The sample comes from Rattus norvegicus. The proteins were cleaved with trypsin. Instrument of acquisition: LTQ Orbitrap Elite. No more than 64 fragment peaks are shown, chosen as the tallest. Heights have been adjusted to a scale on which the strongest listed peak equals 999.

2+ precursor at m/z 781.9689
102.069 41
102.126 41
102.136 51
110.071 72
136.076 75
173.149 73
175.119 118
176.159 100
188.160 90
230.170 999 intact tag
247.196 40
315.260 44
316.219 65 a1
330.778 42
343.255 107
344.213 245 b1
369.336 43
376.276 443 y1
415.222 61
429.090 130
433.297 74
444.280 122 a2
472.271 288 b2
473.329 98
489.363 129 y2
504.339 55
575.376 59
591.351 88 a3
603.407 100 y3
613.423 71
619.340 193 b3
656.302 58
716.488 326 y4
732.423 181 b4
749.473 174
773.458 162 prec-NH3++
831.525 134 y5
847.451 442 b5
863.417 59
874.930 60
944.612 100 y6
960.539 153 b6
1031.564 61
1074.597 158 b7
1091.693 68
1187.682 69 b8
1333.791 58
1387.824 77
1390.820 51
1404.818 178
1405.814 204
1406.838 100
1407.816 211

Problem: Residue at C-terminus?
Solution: K (lysine).

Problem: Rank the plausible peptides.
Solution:
  (tmt)-NQFLDLNLK(tmt) | very high

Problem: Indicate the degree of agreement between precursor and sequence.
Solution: Calculation gives m/z 781.9690, hence an error of -0.1 ppm.